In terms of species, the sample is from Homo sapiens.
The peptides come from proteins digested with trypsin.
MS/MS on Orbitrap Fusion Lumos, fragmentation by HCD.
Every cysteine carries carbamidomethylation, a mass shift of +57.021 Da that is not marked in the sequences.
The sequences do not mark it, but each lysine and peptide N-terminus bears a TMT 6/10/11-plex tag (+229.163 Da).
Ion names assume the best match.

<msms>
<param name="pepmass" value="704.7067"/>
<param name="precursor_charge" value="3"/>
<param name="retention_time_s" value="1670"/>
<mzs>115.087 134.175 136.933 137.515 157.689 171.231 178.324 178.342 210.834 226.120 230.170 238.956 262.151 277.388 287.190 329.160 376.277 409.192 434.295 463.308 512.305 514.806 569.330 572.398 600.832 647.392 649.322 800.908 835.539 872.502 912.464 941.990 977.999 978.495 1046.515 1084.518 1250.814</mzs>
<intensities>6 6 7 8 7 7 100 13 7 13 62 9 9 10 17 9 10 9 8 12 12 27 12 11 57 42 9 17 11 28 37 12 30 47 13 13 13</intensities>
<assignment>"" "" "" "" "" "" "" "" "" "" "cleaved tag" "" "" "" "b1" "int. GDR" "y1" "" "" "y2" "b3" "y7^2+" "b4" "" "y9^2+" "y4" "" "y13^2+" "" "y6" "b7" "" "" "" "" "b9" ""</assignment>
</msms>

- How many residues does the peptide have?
  It has 16 residues.

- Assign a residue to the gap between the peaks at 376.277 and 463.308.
  A residue mass of 87.032, that of serine (S), matches the observed gap of 87.031.

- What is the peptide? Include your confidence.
  GPQGVEDGDRPQPSSK [very strong]

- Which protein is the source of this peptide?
  Corrinoid adenosyltransferase MMAB (MMAB, Q96EY8), residues 36 to 51.

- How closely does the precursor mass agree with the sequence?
  -1.4 ppm, based on a calculated m/z of 704.7077.